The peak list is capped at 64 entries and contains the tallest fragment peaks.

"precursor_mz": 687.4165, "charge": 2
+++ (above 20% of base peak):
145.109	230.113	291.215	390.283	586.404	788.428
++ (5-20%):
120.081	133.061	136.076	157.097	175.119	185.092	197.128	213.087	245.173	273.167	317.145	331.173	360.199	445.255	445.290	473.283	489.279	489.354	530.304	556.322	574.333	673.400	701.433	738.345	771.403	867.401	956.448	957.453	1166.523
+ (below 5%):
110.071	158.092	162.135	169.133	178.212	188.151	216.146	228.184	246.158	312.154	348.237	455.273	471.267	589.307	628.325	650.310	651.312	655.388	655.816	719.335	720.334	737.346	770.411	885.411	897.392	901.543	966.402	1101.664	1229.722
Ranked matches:
* (+144.10)-QSLTVDPVVK(+144.10): firm, 99%
Calculated monoisotopic mass: 1372.8170 Da
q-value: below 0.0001
Organism: Mus musculus
Neutral mass: 1372.818 Da
Residues the ladder does not order: none
Peak identities: [(291.215, "y1"), (390.283, "y2"), (489.354, "y3"), (586.404, "y4"), (701.433, "y5"), (901.543, "y7"), (1101.664, "y9"), (273.167, "b1"), (360.199, "b2"), (473.283, "b3"), (574.333, "b4"), (673.400, "b5"), (788.428, "b6"), (455.273, "b3-H2O"), (556.322, "b4-H2O"), (655.388, "b5-H2O"), (770.411, "b6-H2O"), (771.403, "b6-NH3"), (245.173, "a1"), (445.290, "a3"), (169.133, "int PV-CO"), (185.092, "int DP-CO"), (197.128, "int PV"), (213.087, "int DP"), (312.154, "int VDP"), (145.109, "tag ion")]

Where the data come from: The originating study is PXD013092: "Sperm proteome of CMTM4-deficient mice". The sample was sourced from Mus musculus. Experimental condition: material: sperm; itraq mix: Cmtm4 knockout and wild type. Proteolysis: trypsin. The mass spectrometer used for acquisition was Q Exactive.